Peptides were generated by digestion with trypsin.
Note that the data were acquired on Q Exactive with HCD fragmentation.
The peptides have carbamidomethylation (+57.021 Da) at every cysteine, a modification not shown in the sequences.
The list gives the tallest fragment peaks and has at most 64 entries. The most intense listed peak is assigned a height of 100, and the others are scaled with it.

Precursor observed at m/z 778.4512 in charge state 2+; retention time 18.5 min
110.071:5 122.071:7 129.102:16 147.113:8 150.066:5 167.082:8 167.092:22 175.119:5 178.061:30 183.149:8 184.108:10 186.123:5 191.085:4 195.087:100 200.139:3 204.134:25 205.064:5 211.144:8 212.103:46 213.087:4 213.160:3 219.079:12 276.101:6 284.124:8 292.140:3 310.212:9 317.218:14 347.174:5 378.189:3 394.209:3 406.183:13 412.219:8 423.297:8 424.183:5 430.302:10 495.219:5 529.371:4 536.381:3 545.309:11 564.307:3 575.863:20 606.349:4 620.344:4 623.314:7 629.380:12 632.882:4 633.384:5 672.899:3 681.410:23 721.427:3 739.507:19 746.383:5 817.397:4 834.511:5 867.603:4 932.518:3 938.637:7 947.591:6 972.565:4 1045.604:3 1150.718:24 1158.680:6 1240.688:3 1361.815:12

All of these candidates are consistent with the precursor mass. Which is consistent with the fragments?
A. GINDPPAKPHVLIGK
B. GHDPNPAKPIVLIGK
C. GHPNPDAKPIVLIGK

GHPNPDAKPIVLIGK, listed as C. Matched b and y ions by option: 6 for A, 13 for B and 18 for C.

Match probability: 99%
Interpreted peaks:
m/z 110.071: immonium H
m/z 129.102: y1-H2O
m/z 147.113: y1
m/z 167.092: a2
m/z 183.149: internal PI-CO
m/z 184.108: internal PN-CO
m/z 186.123: y2-H2O
m/z 195.087: b2
m/z 200.139: internal AK
m/z 204.134: y2
m/z 211.144: internal PI
m/z 212.103: internal PN
m/z 213.087: internal PD
m/z 213.160: internal IV
m/z 284.124: internal PDA
m/z 292.140: b3
m/z 310.212: internal PIV
m/z 317.218: y3
m/z 378.189: a4
m/z 406.183: b4
m/z 412.219: internal PDAK
m/z 423.297: internal PIVL
m/z 424.183: internal PNPD
m/z 430.302: y4
m/z 495.219: internal PNPDA
m/z 529.371: y5
m/z 536.381: internal PIVLI
m/z 575.863: y11++
m/z 620.344: b12++
m/z 623.314: internal PNPDAK
m/z 632.882: y12++
m/z 633.384: y12++ isotope
m/z 672.899: y13-NH3++
m/z 681.410: y13++
m/z 739.507: y7
m/z 817.397: b8
m/z 867.603: y8
m/z 938.637: y9
m/z 1150.718: y11
m/z 1361.815: y13